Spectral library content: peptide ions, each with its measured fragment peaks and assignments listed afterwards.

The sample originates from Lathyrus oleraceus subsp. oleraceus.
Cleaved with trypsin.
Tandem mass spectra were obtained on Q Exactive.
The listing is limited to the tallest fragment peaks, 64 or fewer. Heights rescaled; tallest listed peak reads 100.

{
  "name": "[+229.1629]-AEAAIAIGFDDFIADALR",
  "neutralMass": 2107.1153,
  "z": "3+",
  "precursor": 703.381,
  "peak_mz": [110.072, 110.855, 116.070, 120.081, 133.694, 136.076, 137.715, 138.908, 141.102, 155.563, 157.133, 159.091, 169.097, 169.134, 175.119, 177.102, 183.279, 185.128, 186.112, 187.071, 196.725, 201.123, 203.102, 205.097, 207.112, 222.008, 225.123, 229.118, 230.170, 253.246, 255.253, 257.259, 259.267, 263.102, 270.145, 279.915, 280.785, 301.208, 346.139, 359.239, 376.275, 378.129, 409.213, 430.250, 447.313, 463.308, 501.287, 537.502, 544.329, 545.304, 572.324, 636.018, 658.388, 685.408, 689.587, 751.435, 756.444, 805.459, 1036.511, 1176.801, 1239.600, 1268.971, 1694.631, 2142.235],
  "rel": [3, 2, 2, 64, 2, 5, 2, 2, 2, 2, 8, 4, 6, 3, 23, 12, 3, 7, 4, 3, 2, 3, 5, 5, 3, 3, 3, 5, 21, 26, 27, 18, 18, 3, 5, 3, 3, 5, 5, 36, 16, 9, 4, 13, 4, 6, 34, 4, 9, 16, 100, 4, 7, 51, 4, 6, 45, 16, 7, 7, 17, 6, 10, 8],
  "assignment": ["", "", "", "imm F", "", "", "", "", "", "", "int. AI-CO", "", "", "", "y_1+", "int. GF-CO", "", "int. AI", "", "int. AD", "", "", "", "int. GF", "", "", "", "", "tag ion", "", "", "", "", "int. FD", "", "", "", "b_1+", "", "y_3+", "", "int. FDD", "", "b_2+", "", "", "b_3+", "", "a_4+", "y_5+", "b_4+", "", "y_6+", "b_5+", "", "", "b_6+", "y_7+", "", "", "y_11+", "", "", ""]
}
Match confidence: 99%

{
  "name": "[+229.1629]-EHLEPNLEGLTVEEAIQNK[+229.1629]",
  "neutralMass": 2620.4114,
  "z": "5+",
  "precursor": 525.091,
  "peak_mz": [143.117, 157.130, 167.082, 173.129, 184.109, 201.123, 212.103, 229.119, 230.170, 231.098, 241.082, 243.134, 253.247, 254.150, 255.252, 257.261, 259.093, 259.268, 272.161, 280.165, 297.192, 300.155, 312.119, 323.135, 325.187, 330.130, 358.160, 359.213, 376.275, 454.230, 468.277, 473.292, 490.319, 494.225, 496.272, 511.251, 538.318, 567.240, 581.361, 600.366, 601.350, 609.356, 618.377, 710.404, 731.461, 738.398, 778.446, 802.500, 835.448, 904.473, 921.500, 931.472, 949.493, 1017.558, 1034.586, 1062.579, 1174.594, 1191.619, 1231.620, 1248.644, 1361.726, 1427.745, 1444.763, 1515.842],
  "rel": [3, 4, 4, 9, 6, 8, 22, 7, 23, 3, 6, 2, 24, 4, 17, 12, 7, 6, 3, 3, 2, 3, 4, 2, 7, 7, 2, 9, 19, 4, 9, 7, 39, 3, 38, 4, 2, 2, 6, 10, 20, 28, 23, 10, 5, 100, 3, 3, 16, 3, 7, 4, 59, 2, 13, 25, 3, 17, 7, 28, 4, 3, 14, 12],
  "assignment": ["", "", "", "int. TV-CO", "int. PN-CO", "int. TV", "int. PN", "int. VE", "tag ion", "int. EE-CO", "int. EE-H2O", "int. LE", "", "int. GLT-H2O", "", "", "int. EE", "", "int. GLT", "", "", "int. LEG", "int. EEA-H2O", "", "int. PNL", "int. EEA", "int. VEE", "b_1+", "y_1+", "int. LEPN", "a_2+", "y_2-NH3+", "y_2+", "", "b_2+", "int. PNLEG", "", "", "a_3+", "y_3-H2O+", "y_3-NH3+", "b_3+", "y_3+", "a_4+", "y_4+", "b_4+", "", "y_5+", "b_5+", "", "a_6+", "", "b_6+", "", "a_7+", "b_7+", "b_8-NH3+", "b_8+", "b_9-NH3+", "b_9+", "b_10+", "", "b_11-H2O+", ""]
}
Match confidence: 99%